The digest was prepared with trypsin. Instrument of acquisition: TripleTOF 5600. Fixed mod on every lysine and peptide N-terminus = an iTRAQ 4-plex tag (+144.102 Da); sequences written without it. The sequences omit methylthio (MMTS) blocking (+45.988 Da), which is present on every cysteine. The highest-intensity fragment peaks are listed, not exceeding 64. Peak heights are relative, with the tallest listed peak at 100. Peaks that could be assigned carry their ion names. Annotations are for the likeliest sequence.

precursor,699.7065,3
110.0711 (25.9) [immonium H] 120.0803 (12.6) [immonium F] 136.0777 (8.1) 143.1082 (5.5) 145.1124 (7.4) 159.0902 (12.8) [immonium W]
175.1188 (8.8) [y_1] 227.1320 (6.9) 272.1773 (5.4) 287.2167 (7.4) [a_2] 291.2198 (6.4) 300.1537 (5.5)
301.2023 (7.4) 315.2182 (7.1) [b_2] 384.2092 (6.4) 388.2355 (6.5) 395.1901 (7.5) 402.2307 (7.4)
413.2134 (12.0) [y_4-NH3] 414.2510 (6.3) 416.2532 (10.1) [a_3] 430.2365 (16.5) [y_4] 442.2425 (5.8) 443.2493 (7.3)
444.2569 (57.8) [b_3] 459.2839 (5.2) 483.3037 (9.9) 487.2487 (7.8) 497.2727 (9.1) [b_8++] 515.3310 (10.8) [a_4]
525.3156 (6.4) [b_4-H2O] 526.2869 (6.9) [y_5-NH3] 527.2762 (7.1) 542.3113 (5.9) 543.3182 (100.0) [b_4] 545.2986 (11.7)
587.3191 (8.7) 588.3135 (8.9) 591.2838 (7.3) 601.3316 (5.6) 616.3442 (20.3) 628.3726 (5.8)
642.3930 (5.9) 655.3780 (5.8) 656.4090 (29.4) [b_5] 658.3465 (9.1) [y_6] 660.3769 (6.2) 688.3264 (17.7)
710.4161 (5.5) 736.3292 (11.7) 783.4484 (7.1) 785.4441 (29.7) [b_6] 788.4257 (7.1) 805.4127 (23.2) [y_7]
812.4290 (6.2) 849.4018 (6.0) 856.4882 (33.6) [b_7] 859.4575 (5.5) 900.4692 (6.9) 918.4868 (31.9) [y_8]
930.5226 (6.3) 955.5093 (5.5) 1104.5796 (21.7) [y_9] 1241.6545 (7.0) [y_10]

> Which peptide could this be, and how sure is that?
GLEVIEAHWLFDLPASR [99%]

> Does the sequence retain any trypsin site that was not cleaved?
Zero.